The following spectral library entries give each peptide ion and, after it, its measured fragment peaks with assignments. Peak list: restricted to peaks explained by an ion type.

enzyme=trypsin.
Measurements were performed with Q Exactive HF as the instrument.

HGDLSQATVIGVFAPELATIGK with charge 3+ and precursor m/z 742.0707
(169.097 38) "internal AP"
(171.113 88) "internal IG"
(185.128 68) "internal LA"
(185.164 69) "internal VI-CO"
(186.124 71) "y2-H2O"
(199.108 137) "internal PE-CO"
(201.123 202) "y4-NH3^2+"
(204.134 263) "y2"
(212.102 169) "b4^2+"
(213.159 81) "internal VI"
(216.097 39) "internal SQ"
(219.149 40) "internal VF-CO"
(227.102 385) "internal PE"
(229.118 112) "internal DL"
(247.143 41) "internal VF"
(270.180 113) "internal VIG"
(304.165 150) "internal GVF"
(310.642 190) "b6-H2O^2+"
(317.218 101) "y3"
(319.647 79) "b6^2+"
(340.186 339) "internal PEL"
(355.164 129) "b7^2+"
(375.202 72) "internal GVFA"
(395.201 39) "a4"
(396.685 714) "b8-H2O^2+"
(405.690 302) "b8^2+"
(411.222 290) "internal APEL"
(414.744 323) "y8^2+"
(418.265 304) "y4"
(423.194 167) "b4"
(446.219 636) "b9-H2O^2+"
(455.226 107) "b9^2+"
(489.303 197) "y5"
(492.220 117) "b5-H2O"
(510.224 178) "b5"
(511.768 97) "b10^2+"
(512.273 219) "internal PELAT"
(540.278 175) "b11^2+"
(602.387 220) "y6"
(620.274 123) "b6-H2O"
(625.354 77) "internal PELATI"
(638.289 318) "b6"
(709.326 411) "b7"
(731.420 99) "y7"
(792.361 953) "b8-H2O"
(810.364 538) "b8"
(828.482 1000) "y8"
(881.446 146) "a9"
(891.429 424) "b9-H2O"
(899.521 329) "y9"
(909.440 655) "b9"
(945.486 70) "b19-H2O^2+"
(1022.528 134) "b10"
(1046.586 398) "y10"
(1061.534 102) "b11-H2O"
(1079.546 636) "b11"
(1145.650 40) "y11"
(1178.622 188) "b12"
(1202.675 259) "y12"
(1315.755 39) "y13"
Estimated probability: 0.99

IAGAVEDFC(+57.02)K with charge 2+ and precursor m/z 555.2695
(84.045 44) "imm(E-H2O)"
(84.081 100) "imm(K-NH3)"
(86.097 1000) "imm(L/I)"
(88.040 21) "imm(D)"
(101.071 44) "internal AG-CO"
(102.055 59) "imm(E)"
(120.081 204) "imm(F)"
(129.066 37) "internal AG"
(129.102 128) "y1-H2O"
(130.086 62) "y1-NH3"
(133.043 44) "imm(C(cam))"
(143.118 45) "internal AV-CO"
(147.112 97) "y1"
(157.133 243) "a2"
(171.113 43) "internal AV"
(185.128 128) "b2"
(200.103 33) "internal AGA"
(201.123 59) "internal VE-CO"
(228.135 42) "internal GAV"
(229.118 36) "internal VE"
(242.149 80) "b3"
(285.193 26) "a4"
(289.134 20) "y2-H2O"
(299.172 20) "internal AGAV"
(307.142 118) "y2"
(308.107 17) "internal FC(+57.02)"
(313.187 17) "b4"
(454.211 87) "y3"
(569.238 62) "y4"
(680.271 20) "y5-H2O"
(698.282 68) "y5"
(797.351 52) "y6"
(868.393 17) "y7"
(925.407 71) "y8"
(996.437 39) "y9"
Estimated probability: 0.99

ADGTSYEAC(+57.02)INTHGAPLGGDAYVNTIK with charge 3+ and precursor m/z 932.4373
(195.087 75) "internal HG"
(216.097 182) "a3"
(223.107 268) "internal SY-CO"
(232.074 75) "internal AC(+57.02)"
(244.093 276) "b3"
(251.102 158) "internal SY"
(260.196 211) "y2"
(266.123 73) "internal HGA"
(293.113 109) "internal YE"
(297.155 89) "internal VNT-H2O"
(315.166 77) "internal VNT"
(327.130 183) "b4-H2O"
(345.141 146) "b4"
(361.244 197) "y3"
(364.151 94) "internal YEA"
(380.145 112) "internal SYE"
(410.180 77) "internal NTHG"
(414.162 198) "b5-H2O"
(440.215 130) "internal PLGGD"
(458.264 82) "y4-NH3"
(475.287 423) "y4"
(511.251 93) "internal PLGGDA"
(574.356 261) "y5"
(577.227 74) "b6-H2O"
(624.340 100) "y12^2+"
(706.267 83) "b7-H2O"
(737.425 155) "y6"
(756.899 107) "y15^2+"
(808.466 280) "y7"
(864.443 98) "y17^2+"
(980.503 131) "y9"
(1000.997 156) "y19^2+"
(1036.514 230) "y20^2+"
(1037.523 660) "y10"
(1092.528 144) "y21-NH3^2+"
(1101.037 165) "y21^2+"
(1101.537 264) "y21^2+ iso1"
(1150.609 109) "y11"
(1182.575 116) "y22^2+"
(1226.090 100) "y23^2+"
(1226.586 200) "y23^2+ iso1"
(1229.645 93) "y12-H2O"
(1230.647 108) "y12-NH3"
(1247.665 1000) "y12"
(1318.690 148) "y13"
(1375.722 454) "y14"
(1512.781 205) "y15"
(1727.875 114) "y17"
Estimated probability: 0.99

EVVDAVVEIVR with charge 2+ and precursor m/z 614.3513
(86.097 1000) "imm(L/I)"
(102.055 99) "a1"
(175.119 211) "y1"
(201.123 316) "a2"
(211.107 47) "b2-H2O"
(229.119 116) "b2"
(286.142 38) "internal VDA"
(310.178 17) "b3-H2O"
(387.271 20) "y3"
(425.203 22) "b4-H2O"
(516.312 57) "y4"
(714.450 66) "y6"
(785.486 89) "y7"
(900.516 127) "y8"
(999.576 80) "y9"
Estimated probability: 0.99

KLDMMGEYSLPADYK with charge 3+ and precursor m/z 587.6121
(129.102 560) "y1-H2O"
(130.086 241) "y1-NH3"
(136.075 1000) "imm(Y)"
(147.113 393) "y1"
(284.123 489) "internal PAD"
(297.151 163) "y5^2+"
(310.176 418) "y2"
(339.203 60) "b3-H2O"
(425.201 122) "y3"
(447.187 108) "internal PADY"
(496.241 140) "y4"
(593.292 764) "y5"
(619.291 61) "b5"
(676.320 77) "b6"
(706.366 102) "y6"
(793.406 95) "y7"
(805.352 223) "b7"
(1037.446 101) "b9-H2O"
Estimated probability: 0.99